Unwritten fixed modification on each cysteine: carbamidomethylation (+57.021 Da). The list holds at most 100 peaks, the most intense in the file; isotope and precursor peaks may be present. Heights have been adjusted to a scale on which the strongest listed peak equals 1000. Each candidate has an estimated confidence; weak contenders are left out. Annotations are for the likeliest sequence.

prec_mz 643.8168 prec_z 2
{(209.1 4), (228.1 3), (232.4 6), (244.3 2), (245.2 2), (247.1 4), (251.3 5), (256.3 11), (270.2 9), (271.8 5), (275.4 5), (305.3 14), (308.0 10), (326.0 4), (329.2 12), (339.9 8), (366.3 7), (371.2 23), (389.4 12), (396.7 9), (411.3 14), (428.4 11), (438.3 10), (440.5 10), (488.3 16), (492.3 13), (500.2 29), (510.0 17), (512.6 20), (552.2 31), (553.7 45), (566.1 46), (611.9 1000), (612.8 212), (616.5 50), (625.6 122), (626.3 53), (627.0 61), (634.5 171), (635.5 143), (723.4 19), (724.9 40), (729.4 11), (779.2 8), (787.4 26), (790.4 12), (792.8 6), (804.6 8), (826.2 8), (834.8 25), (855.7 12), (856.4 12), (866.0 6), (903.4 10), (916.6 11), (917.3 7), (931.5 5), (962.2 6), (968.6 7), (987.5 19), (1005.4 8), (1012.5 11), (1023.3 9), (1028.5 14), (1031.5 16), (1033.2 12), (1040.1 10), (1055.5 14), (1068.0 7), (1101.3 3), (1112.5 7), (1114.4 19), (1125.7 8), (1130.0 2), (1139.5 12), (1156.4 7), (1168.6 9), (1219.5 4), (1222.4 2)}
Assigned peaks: 787.4 -> y(7), 371.2 -> b(3), 500.2 -> b(4), 552.2 -> y(5)-NH3, 634.5 -> prec-H2O++
What it could be:
  VRDEM(ox)AHVTGR, secure, 99%
Mods: oxidation on M5 | Calculated monoisotopic mass: 1285.6197 Da | Precursor mass error: -0.5 ppm | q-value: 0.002 | Protein match: Protein argonaute-3 (AGO3, Q9H9G7) | Neutral mass: 1285.619 Da

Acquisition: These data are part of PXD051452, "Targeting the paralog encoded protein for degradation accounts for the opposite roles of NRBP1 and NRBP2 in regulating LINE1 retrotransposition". Organism(s): Homo sapiens. CHAPS lysis, anti-NRBP1/2 or IgG immunoprecipitation on Protein G Dynabeads, 4–12% Bis-Tris gel, in-gel trypsin digestion; nanoLC C18 on LTQ Orbitrap XL (TOP5) or Orbitrap Elite (TOP25), data-dependent acquisition. The proteins had been digested by trypsin. MS2 resolution: low (0.5 m/z tolerance).